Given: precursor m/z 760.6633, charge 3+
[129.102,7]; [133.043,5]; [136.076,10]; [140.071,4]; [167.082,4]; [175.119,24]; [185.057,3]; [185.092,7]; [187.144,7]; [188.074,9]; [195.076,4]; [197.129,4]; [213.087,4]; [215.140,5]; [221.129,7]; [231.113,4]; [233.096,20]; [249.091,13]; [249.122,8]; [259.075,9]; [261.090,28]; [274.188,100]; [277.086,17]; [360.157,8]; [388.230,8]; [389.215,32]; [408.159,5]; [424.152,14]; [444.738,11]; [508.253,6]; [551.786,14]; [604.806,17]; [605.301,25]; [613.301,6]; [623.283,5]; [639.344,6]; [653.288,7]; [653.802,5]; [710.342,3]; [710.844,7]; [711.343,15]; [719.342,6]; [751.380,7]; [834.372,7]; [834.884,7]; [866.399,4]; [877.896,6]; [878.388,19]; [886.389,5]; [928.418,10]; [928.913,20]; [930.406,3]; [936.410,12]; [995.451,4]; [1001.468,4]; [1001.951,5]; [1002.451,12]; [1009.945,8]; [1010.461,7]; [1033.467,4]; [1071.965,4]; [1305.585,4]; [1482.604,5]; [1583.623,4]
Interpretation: M[+15.9949]EFTSSC[+57.0215]PN[+0.9840]VSERSFDN[+0.9840]VR (prob. 90%); or M[+15.9949]EFTSSC[+57.0215]PNVSERSFDN[+0.9840]VR isolated at M+1 (prob. 5%)
A deamidated peptide is hard to tell from a heavier isotope of the unmodified one.
Explained intensity: 50%
Protein: Beta-crystallin A3 (CRYBA1, P05813)
Residues: 46-64
Observed mass: 2278.968 Da
Order taken from the database: M1-E2, S6-C7, P8-N9, V10-D16
Peak labels (top candidate):
mz,ion
274.188,y2
389.215,y3
605.301,y10++
175.119,y1
928.913,y16++
878.388,y15++
277.086,b2
711.343,y12++
424.152,b3
249.091,a2
1002.451,y17++
259.075,b2-H2O
360.157,b3-CH4SO
834.884,y14++
653.802,y11-H2O++
133.043,immonium C(cam)
213.087,b2-CH4SO

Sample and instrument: The biological source of the sample is Homo sapiens. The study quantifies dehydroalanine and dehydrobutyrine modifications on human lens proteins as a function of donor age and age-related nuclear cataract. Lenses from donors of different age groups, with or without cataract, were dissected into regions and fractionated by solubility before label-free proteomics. Protease for the digest: trypsin. Instrument: Q Exactive; fragmentation: HCD.